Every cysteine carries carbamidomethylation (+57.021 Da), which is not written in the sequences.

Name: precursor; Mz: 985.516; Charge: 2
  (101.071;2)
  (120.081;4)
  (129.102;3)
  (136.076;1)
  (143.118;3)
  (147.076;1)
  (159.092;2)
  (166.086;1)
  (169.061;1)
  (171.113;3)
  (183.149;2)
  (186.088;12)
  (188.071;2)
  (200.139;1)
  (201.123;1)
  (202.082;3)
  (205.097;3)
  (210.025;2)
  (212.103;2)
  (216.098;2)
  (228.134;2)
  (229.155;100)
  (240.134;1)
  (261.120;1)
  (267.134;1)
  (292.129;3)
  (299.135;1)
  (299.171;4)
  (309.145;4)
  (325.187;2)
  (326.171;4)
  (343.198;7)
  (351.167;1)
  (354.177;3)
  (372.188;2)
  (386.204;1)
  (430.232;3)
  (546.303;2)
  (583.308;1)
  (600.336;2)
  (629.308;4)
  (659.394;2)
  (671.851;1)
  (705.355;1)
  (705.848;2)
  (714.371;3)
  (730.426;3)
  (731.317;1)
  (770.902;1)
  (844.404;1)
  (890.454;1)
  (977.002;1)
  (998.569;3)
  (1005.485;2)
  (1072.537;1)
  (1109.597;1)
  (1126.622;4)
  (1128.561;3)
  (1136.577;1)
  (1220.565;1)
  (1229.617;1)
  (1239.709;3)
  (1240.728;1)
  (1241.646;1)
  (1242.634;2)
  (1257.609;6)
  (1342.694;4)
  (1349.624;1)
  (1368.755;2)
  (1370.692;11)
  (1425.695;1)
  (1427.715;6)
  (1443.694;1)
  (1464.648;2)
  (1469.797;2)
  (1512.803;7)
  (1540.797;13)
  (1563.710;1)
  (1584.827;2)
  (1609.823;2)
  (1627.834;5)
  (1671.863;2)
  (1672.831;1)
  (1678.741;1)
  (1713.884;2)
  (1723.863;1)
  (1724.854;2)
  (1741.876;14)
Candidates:
* ANLSDTEIQREIGISNPL (very strong)
Theoretical neutral mass: 1969.0116 Da
Bonds covered: 15 of 17
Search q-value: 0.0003
Protein: Liprin-alpha-3 (PPFIA3, O75145)
Protein positions: 872-889
Protein's organism: Homo sapiens
Neutral mass: 1969.017 Da
Peptide ends: one end was not made by the enzyme
Order not shown by the fragments: A1-N2, P17-L18
Peaks accounted for:
- Imm-Q, 101.071
- int IG-CO, 143.118
- b2-NH3, 169.061
- int IG, 171.113
- b2, 186.088
- int NL-CO, 200.139
- int LS, 201.123
- int SN, 202.082
- int NP, 212.103
- int NL, 228.134
- y2, 229.155
- int SNP, 299.135
- b3, 299.171
- y3-H2O, 325.187
- y3-NH3, 326.171
- y3, 343.198
- int GISN, 372.188
- b4, 386.204
- y4, 430.232
- y6-NH3, 583.308
- y6, 600.336
- b11++, 629.308
- b13-H2O++, 705.355
- b13-NH3++, 705.848
- b7, 731.317
- b14++, 770.902
- b8, 844.404
- precursor-NH3++, 977.002
- y9, 998.569
- y10-NH3, 1109.597
- y10, 1126.622
- b10, 1128.561
- a11, 1229.617
- y11, 1239.709
- b11, 1257.609
- a12, 1342.694
- y12, 1368.755
- b12, 1370.692
- b13, 1427.715
- y13, 1469.797
- a14, 1512.803
- b14, 1540.797
- y14, 1584.827
- b15-H2O, 1609.823
- b15, 1627.834
- y15, 1671.863
- a16, 1713.884
- b16-H2O, 1723.863
- b16-NH3, 1724.854
- b16, 1741.876

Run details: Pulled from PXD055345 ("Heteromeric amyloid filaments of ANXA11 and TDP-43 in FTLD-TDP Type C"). Sampled organism(s): Homo sapiens. The sample: material: prefrontal cortex, sarkosyl-insoluble filament extract; clinical group: FTLD-TDP type C; extract: sarkosyl-insoluble, chymotrypsin digest; fraction: 3. Digestion enzyme: chymotrypsin. Run on Q Exactive Plus, fragmented with HCD.